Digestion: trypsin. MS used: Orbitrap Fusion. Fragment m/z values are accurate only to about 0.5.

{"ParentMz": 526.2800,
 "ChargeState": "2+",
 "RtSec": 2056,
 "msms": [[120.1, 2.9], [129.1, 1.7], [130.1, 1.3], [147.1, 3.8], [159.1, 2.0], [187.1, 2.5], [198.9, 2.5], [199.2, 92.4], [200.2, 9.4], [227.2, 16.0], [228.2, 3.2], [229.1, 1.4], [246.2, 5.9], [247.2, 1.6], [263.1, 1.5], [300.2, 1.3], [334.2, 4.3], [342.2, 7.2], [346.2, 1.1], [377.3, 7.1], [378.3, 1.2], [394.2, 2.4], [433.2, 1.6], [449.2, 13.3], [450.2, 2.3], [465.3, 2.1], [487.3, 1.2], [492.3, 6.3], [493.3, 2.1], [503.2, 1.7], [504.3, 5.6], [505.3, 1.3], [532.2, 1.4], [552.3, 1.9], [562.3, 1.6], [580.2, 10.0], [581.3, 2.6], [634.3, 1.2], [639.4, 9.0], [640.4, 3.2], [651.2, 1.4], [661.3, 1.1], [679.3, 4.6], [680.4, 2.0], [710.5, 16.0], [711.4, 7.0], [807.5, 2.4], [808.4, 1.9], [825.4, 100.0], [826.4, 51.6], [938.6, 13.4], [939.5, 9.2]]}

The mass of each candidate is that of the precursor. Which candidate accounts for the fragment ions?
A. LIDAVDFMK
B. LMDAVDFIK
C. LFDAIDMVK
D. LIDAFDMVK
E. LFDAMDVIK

D, namely LIDAFDMVK.

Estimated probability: 0.99
Peak assignments:
F immonium	120.1
y1	147.1
a2	199.2
b2	227.2
y2	246.2
b3	342.2
y3	377.3
y3 isotope	378.3
y4	492.3
y4 isotope	493.3
y5	639.4
y5 isotope	640.4
y6	710.5
y6 isotope	711.4
y7-18	807.5
y7	825.4
y7 isotope	826.4
y8	938.6
y8 isotope	939.5